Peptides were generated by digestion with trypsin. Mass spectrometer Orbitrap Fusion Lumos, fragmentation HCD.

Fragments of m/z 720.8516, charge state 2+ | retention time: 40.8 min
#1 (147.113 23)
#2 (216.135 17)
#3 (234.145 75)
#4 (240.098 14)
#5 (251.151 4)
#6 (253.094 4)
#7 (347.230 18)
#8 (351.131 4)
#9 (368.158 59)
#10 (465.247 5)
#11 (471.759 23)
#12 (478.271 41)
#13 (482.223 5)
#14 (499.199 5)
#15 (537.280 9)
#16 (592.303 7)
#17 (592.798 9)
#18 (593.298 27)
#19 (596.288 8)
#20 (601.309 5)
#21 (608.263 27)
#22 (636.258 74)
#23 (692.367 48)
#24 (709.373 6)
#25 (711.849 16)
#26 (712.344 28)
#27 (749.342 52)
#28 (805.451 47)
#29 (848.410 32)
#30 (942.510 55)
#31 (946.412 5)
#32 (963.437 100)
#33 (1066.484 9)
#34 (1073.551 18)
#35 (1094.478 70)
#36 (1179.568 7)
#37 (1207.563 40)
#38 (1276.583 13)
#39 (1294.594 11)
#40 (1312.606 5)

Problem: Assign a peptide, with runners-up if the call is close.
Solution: (pyro)-QQQMHIVDMLSK, 0.99

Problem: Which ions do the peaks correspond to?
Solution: [(147.11, "y1"), (216.14, "y2-H2O"), (234.15, "y2"), (240.10, "b2"), (251.15, "HI internal"), (347.23, "y3"), (351.13, "b3-NH3"), (368.16, "b3"), (465.25, "HIVD internal"), (471.76, "y8++"), (478.27, "y4"), (482.22, "b8++"), (499.20, "b4"), (537.28, "y9++"), (592.30, "y10-H2O++"), (592.80, "y10-NH3++"), (593.30, "y5"), (601.31, "y10++"), (608.26, "a5"), (636.26, "b5"), (692.37, "y6"), (711.85, "precursor-H2O++"), (712.34, "precursor-NH3++"), (749.34, "b6"), (805.45, "y7"), (848.41, "b7"), (942.51, "y8"), (946.41, "b8-NH3"), (963.44, "b8"), (1066.48, "a9"), (1073.55, "y9"), (1094.48, "b9"), (1179.57, "a10"), (1207.56, "b10"), (1276.58, "b11-H2O"), (1294.59, "b11")]